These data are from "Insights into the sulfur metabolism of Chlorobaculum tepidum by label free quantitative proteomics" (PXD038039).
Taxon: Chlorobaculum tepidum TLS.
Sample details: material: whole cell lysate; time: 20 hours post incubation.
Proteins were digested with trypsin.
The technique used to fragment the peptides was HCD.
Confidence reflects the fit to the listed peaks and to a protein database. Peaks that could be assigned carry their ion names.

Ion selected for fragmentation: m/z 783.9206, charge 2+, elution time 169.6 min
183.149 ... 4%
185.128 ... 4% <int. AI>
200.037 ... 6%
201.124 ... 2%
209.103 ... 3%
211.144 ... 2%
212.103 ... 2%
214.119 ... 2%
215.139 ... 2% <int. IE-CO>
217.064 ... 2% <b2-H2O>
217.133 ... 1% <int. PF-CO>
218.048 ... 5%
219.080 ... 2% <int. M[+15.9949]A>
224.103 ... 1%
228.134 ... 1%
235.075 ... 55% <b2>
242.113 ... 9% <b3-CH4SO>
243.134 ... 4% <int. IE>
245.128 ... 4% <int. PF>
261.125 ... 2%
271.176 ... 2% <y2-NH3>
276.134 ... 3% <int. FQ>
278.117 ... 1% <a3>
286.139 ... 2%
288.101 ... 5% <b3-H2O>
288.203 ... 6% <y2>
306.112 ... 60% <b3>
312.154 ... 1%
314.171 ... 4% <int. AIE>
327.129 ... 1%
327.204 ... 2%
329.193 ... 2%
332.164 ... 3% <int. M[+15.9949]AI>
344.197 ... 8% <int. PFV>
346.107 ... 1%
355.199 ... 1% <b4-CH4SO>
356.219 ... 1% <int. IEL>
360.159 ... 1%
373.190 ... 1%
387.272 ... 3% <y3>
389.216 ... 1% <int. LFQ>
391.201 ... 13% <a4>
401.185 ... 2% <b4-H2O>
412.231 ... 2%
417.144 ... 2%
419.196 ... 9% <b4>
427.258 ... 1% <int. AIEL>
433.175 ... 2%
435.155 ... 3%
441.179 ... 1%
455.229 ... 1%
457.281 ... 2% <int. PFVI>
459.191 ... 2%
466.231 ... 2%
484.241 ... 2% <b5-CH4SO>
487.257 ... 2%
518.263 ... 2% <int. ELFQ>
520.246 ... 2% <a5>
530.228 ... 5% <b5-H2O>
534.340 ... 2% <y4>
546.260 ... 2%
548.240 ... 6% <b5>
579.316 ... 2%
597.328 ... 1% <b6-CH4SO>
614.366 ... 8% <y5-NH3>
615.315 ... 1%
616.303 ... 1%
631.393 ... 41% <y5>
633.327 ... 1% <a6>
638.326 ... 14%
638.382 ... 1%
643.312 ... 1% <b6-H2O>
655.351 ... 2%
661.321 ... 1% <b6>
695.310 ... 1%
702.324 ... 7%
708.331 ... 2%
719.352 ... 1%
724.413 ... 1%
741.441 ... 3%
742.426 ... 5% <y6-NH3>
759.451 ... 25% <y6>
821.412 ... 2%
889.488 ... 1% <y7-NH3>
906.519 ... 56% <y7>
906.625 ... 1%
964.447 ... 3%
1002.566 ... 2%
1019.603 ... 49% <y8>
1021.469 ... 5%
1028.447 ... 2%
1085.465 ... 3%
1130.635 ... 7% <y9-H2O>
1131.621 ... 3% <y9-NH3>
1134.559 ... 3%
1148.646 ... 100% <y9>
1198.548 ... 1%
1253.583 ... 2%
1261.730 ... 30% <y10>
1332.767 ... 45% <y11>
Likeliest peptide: SM[+15.9949]AIELFQPFVIR (0.99)
Mods: oxidation on M2; Calculated mass: 1565.8276 Da; Backbone bonds with an ion: 10 of 12; From protein: DNA-directed RNA polymerase subunit beta' (rpoC, Q8KG14); Location: 410-422; Species: Chlorobaculum tepidum; Neutral mass: 1565.827 Da; Residues the ladder does not order: S1-M2, I12-R13